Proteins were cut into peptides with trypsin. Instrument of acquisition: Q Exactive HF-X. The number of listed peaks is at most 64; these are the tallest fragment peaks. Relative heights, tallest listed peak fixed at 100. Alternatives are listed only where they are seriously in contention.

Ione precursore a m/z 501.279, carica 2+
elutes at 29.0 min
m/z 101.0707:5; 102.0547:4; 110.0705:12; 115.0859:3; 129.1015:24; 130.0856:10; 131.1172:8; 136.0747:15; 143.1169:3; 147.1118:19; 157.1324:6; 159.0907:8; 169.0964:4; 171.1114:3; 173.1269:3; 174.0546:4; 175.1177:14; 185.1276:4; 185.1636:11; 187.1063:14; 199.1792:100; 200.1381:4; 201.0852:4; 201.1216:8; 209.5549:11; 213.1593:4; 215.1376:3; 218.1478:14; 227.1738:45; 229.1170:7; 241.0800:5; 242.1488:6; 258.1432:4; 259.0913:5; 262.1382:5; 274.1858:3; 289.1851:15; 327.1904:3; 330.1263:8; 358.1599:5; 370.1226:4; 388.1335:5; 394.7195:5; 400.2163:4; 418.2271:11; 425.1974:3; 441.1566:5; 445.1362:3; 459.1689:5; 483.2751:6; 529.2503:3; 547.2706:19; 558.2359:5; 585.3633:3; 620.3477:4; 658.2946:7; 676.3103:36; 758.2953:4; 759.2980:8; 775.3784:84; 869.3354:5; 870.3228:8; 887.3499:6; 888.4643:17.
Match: LLVEEEAAK (confidence 0.99)
Modifications: none | Chemical formula: C44H76N10O16 | Calculated monoisotopic mass: 1000.5441 Da | Matched intensity: 69% | Cleavages seen: 8 of 8 | Stretches of unproven order: none
Peak annotations:
m/z 101.0707:5 (unknown); 102.0547:4 (imm E); 110.0705:12 (unknown); 115.0859:3 (unknown); 129.1015:24 (y1-H2O); 130.0856:10 (y1-NH3); 131.1172:8 (unknown); 136.0747:15 (unknown); 143.1169:3 (unknown); 147.1118:19 (y1); 157.1324:6 (unknown); 159.0907:8 (unknown); 169.0964:4 (unknown); 171.1114:3 (unknown); 173.1269:3 (unknown); 174.0546:4 (unknown); 175.1177:14 (unknown); 185.1276:4 (unknown); 185.1636:11 (int LV-CO); 187.1063:14 (unknown); 199.1792:100 (a2); 200.1381:4 (y2-H2O); 201.0852:4 (int EA); 201.1216:8 (y2-NH3); 209.5549:11 (unknown); 213.1593:4 (int LV); 215.1376:3 (unknown); 218.1478:14 (y2); 227.1738:45 (b2); 229.1170:7 (int VE); 241.0800:5 (int EE-H2O); 242.1488:6 (unknown); 258.1432:4 (unknown); 259.0913:5 (int EE); 262.1382:5 (unknown); 274.1858:3 (unknown); 289.1851:15 (y3); 327.1904:3 (unknown); 330.1263:8 (int EEA); 358.1599:5 (int VEE); 370.1226:4 (int EEE-H2O); 388.1335:5 (int EEE); 394.7195:5 (unknown); 400.2163:4 (y4-H2O); 418.2271:11 (y4); 425.1974:3 (unknown); 441.1566:5 (unknown); 445.1362:3 (unknown); 459.1689:5 (int EEEA); 483.2751:6 (unknown); 529.2503:3 (unknown); 547.2706:19 (y5); 558.2359:5 (unknown); 585.3633:3 (unknown); 620.3477:4 (unknown); 658.2946:7 (y6-H2O); 676.3103:36 (y6); 758.2953:4 (unknown); 759.2980:8 (unknown); 775.3784:84 (y7); 869.3354:5 (unknown); 870.3228:8 (unknown); 887.3499:6 (unknown); 888.4643:17 (y8).